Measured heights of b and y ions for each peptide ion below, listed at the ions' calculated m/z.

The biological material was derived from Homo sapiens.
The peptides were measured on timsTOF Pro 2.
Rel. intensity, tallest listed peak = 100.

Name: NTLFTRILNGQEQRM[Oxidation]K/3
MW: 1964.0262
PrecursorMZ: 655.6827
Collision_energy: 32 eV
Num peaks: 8
216.098 27 b2
329.182 21 b3
476.250 32 b4
503.740 35 y8 2+
745.399 41 y12 2+
818.933 74 y13 2+
835.409 31 y6
875.475 100 y14 2+

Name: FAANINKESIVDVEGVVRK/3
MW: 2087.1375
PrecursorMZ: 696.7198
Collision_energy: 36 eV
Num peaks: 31
219.113 30 b2
290.150 34 b3
393.745 20 y7 2+
488.248 46 b9 2+
501.351 34 y4
517.277 30 b5
544.790 32 b10 2+
557.335 17 y10 2+
558.372 34 y5
651.838 63 b12 2+
665.372 24 y12 2+
687.415 36 y6
701.372 27 b13 2+
729.420 41 y13 2+
765.894 40 b14 2+
786.441 50 y14 2+
786.483 23 y7
842.983 19 y15 2+
888.457 15 b8
900.005 35 y16 2+
901.510 100 y8
935.523 33 y17 2+
971.042 8 y18 2+
975.489 20 b9
1000.579 27 y9
1088.573 8 b10
1187.642 23 b11
1200.695 28 y11
1302.669 22 b12
1329.737 3 y12
1401.737 33 b13

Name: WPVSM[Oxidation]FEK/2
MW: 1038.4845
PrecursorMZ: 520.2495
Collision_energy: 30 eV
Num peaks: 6
423.224 57 y3
617.275 91 b5
657.291 72 y5
756.360 51 y6
764.344 37 b6
853.412 100 y7

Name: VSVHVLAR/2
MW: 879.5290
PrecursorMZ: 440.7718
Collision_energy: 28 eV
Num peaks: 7
246.156 60 y2
359.240 44 y3
423.235 42 b4
458.309 79 y4
595.367 100 y5
694.436 49 y6
781.468 56 y7